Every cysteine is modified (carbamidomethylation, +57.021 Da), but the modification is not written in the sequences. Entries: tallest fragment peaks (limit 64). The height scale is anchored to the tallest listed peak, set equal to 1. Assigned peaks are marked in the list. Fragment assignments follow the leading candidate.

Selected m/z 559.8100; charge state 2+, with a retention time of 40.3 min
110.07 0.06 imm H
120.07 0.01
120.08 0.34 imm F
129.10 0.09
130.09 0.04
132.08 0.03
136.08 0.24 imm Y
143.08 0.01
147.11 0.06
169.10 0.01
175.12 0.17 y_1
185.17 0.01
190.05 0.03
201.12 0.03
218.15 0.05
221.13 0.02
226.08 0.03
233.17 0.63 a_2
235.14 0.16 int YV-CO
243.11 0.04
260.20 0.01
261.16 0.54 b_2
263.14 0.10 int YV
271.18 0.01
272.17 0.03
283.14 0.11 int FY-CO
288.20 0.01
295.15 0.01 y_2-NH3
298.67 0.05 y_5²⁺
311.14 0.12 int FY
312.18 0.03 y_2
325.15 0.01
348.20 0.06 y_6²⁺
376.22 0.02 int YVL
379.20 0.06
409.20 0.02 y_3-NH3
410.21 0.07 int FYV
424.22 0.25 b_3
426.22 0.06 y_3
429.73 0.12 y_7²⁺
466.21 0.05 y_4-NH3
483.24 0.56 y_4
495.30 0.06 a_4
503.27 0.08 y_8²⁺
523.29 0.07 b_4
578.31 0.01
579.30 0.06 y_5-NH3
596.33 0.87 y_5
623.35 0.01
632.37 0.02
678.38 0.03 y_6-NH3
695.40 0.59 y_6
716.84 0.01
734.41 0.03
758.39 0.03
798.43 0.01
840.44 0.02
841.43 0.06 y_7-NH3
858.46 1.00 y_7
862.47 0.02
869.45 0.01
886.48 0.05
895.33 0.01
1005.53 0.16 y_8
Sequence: IFYVLGNHR 99%
Elemental formula: C53H79N15O12; Monoisotopic mass: 1117.6033 Da; Precursor error: +2.0 ppm; Intensity explained: 89%; Protein match: MAU2 chromatid cohesion factor homolog (MAU2, Q9Y6X3); Residues: 508-516; Species: Homo sapiens; Residues the ladder does not order: none

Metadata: Sampled organism(s): Homo sapiens. Fragmentation used: HCD.